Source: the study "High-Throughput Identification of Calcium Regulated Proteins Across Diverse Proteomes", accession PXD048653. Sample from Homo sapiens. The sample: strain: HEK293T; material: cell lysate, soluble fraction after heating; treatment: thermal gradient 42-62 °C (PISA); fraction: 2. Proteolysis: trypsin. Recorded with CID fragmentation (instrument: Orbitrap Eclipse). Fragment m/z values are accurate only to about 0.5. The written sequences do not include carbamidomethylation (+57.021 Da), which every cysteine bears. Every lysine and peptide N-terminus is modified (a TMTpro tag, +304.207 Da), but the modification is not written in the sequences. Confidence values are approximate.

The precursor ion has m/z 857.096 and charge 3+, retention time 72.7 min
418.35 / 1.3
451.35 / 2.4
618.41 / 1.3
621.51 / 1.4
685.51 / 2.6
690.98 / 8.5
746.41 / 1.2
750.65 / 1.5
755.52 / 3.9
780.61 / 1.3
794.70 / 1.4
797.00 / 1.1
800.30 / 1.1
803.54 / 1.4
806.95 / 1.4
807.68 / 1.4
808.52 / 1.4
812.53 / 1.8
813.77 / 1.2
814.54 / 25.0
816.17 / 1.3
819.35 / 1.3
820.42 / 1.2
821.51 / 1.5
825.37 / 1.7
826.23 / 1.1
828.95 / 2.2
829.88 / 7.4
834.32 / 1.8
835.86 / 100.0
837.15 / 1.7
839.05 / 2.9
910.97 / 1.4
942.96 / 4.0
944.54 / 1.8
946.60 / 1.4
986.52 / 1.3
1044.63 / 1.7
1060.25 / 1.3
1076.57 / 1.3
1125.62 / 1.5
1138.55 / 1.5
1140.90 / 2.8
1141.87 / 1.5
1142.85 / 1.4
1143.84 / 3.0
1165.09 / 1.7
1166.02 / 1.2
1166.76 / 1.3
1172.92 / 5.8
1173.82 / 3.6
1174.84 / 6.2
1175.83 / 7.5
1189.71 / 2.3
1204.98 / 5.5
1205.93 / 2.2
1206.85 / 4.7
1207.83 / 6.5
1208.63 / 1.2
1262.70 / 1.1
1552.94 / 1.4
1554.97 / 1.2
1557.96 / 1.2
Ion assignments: y1 at 451.35 | y3 at 685.51 | b9 2+ at 690.98 | b10 2+ at 755.52 | y4 at 814.54 | b11 2+ at 828.95 | b13 2+ at 942.96 | y7 at 1189.71
Candidate: LAEQAERYDEM(ox)VESM(ox)K (very strong, 99%)
Modified residues: oxidation on M11 and oxidation on M15
Formula: C96[13C]14H179N23[15N]4O38S2
Intensity explained: 19%
Cleavages seen: 6 of 15
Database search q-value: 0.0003
Neutral mass: 2568.266 Da